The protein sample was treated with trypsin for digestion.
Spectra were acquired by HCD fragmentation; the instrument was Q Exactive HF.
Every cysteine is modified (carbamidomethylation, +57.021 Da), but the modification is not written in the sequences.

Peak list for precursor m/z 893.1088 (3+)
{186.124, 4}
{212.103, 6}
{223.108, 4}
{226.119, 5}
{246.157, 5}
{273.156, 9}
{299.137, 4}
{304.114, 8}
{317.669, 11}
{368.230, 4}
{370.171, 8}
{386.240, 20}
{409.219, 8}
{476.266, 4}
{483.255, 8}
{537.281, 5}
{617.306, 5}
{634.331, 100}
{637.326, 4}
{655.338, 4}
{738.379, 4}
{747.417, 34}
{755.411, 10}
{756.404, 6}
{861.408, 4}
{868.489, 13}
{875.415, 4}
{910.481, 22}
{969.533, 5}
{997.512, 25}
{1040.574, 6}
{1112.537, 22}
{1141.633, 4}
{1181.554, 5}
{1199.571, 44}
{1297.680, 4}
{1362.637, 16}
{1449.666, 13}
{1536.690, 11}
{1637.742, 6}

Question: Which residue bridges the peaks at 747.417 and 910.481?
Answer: They sit 163.064 apart, and that matches tyrosine (Y) (residue mass 163.063).

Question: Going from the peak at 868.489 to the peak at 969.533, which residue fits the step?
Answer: The spacing of 101.044 matches threonine (T), whose residue mass is 101.048.

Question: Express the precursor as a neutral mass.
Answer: From (m/z − 1.00728) × 3 we get 2676.305 Da.

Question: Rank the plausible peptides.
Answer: SGKIPNSAITATSSYSDSYLPQYAR, probability 0.99

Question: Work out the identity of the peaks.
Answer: 186.12 = internal GK, 212.10 = internal PN, 226.12 = internal PQ, 246.16 = y2, 273.16 = b3, 299.14 = internal PNS, 317.67 = y5^2, 368.23 = b4-H2O, 370.17 = internal PNSA, 386.24 = b4, 409.22 = y3, 476.27 = b10-H2O^2, 483.26 = internal PNSAI, 537.28 = y4, 617.31 = y5-NH3, 634.33 = y5, 738.38 = b8-NH3, 747.42 = y6, 755.41 = b8, 868.49 = b9, 875.42 = b18-H2O^2, 910.48 = y7, 969.53 = b10, 997.51 = y8, 1040.57 = b11, 1112.54 = y9, 1141.63 = b12, 1181.55 = y10-H2O, 1199.57 = y10, 1297.68 = b14-H2O, 1362.64 = y11, 1449.67 = y12, 1536.69 = y13, 1637.74 = y14

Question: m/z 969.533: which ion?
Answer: At m/z 969.533: b10, corresponding to the first 10 residues (SGKIPNSAIT), charge 1+.

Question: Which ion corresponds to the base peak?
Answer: Assignment for m/z 634.331: y5, i.e. the last 5 residues (PQYAR), charge 1+.

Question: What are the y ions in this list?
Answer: y2, y3, y4, y5, y6, y7, y8, y9, y10, y11, y12, y13 and y14.